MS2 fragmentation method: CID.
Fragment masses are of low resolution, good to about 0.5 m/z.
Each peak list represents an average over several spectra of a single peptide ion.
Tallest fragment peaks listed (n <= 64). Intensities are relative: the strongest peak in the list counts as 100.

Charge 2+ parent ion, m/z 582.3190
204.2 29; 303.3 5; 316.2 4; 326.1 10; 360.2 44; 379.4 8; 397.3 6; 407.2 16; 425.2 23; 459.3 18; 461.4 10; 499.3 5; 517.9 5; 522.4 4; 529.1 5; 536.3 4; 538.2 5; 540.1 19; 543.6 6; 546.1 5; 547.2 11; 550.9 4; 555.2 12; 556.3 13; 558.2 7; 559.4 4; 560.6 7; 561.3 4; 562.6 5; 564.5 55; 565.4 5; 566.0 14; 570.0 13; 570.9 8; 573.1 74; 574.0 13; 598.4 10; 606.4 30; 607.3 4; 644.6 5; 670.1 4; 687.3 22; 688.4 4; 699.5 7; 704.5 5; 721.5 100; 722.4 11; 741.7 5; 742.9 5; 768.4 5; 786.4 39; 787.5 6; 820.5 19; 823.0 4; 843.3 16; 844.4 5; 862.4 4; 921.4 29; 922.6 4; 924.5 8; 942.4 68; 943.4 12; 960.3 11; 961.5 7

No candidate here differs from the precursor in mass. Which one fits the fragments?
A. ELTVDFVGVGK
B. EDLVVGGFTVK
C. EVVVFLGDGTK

A, which is ELTVDFVGVGK. b and y ions matched to peaks: 12 for A, 4 for B and 3 for C.

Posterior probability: 99%
Identified fragments: [(204.2, "y2+"), (303.3, "y3+"), (360.2, "y4+"), (459.3, "y5+"), (606.4, "y6+"), (721.5, "y7+"), (820.5, "y8+"), (921.4, "y9+"), (461.4, "y9++"), (517.9, "y10++"), (558.2, "b5+"), (326.1, "b3-H2O+"), (425.2, "b4-H2O+"), (687.3, "b6-H2O+"), (786.4, "b7-H2O+"), (316.2, "a3+"), (573.1, "parent-H2O++"), (607.3, "y6+ isotope"), (688.4, "b6-H2O+ isotope"), (722.4, "y7+ isotope"), (787.5, "b7-H2O+ isotope"), (922.6, "y9+ isotope")]